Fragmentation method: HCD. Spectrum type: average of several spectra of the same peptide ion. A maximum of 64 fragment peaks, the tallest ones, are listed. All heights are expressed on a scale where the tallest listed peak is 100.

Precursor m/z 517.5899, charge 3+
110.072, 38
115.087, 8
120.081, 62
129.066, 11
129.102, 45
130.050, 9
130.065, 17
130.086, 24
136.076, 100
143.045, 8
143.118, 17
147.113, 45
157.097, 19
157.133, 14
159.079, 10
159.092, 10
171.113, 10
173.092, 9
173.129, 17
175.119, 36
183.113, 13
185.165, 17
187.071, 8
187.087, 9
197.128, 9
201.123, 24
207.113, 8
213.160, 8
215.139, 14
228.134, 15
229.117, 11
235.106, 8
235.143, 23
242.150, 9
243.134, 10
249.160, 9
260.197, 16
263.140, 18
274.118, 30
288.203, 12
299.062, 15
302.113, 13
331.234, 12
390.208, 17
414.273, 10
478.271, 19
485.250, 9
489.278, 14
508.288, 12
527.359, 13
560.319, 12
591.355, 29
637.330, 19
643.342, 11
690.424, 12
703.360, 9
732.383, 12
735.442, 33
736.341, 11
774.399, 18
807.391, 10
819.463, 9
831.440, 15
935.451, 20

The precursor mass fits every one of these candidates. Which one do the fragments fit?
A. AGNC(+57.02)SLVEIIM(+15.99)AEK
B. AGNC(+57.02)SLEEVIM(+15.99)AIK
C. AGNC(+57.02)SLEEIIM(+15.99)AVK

The peptide is AGNC(+57.02)SLEEVIM(+15.99)AIK (B).

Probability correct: 0.99
Fragment annotation:
  129.102 y1-H2O
  147.113 y1
  591.355 y5
  130.086 y1-NH3
  478.271 y4
  260.197 y2
  527.359 y5-CH4SO
  690.424 y6
  331.234 y3
  129.066 b2
  414.273 y4-CH4SO
  819.463 y7